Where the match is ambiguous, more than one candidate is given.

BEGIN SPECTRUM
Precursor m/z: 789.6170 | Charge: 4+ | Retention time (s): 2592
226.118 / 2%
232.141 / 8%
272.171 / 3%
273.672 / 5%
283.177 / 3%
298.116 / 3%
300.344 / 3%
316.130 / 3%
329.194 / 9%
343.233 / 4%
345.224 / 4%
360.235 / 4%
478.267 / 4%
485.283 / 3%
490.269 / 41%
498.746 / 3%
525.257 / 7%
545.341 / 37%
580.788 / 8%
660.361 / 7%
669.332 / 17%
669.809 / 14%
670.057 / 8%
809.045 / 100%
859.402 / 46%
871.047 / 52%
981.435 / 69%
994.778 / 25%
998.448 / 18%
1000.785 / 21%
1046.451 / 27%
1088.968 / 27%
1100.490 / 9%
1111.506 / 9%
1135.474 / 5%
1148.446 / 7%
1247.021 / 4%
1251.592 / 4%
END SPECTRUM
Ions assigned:
ion	m/z
y2	232.141
y3	345.224
y5	545.341
y6	660.361
y8^2+	490.269
y16^2+	859.402
y18^2+	998.448
y22^3+	809.045
b10^2+	580.788
b20^2+	1088.968
b23^3+	871.047
y11-NH3	1251.592
y12-H2O^2+	669.332
y20-NH3^2+	1111.506
Proposed peptide: RETQTDSVSRYDSSSTSSSDRYDSLLGR
Confidence in the match: 90%
PTMs: none; Elemental formula: C126H203N41O54; Calculated mass: 3154.4399 Da; Share of listed intensity explained: 61%; Bond coverage: 8 of 27; Neutral mass: 3154.439 Da

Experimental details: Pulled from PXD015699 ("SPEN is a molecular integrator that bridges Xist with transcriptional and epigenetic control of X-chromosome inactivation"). Material from Mus musculus was analysed. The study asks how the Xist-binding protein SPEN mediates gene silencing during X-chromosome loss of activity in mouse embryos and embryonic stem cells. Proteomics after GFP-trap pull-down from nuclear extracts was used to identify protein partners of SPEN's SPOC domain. Recorded for this sample: material: nuclear extract; extract: GFP-trap immunoprecipitate. The digesting enzyme was trypsin. Instrument: Q Exactive HF-X (fragmentation by HCD).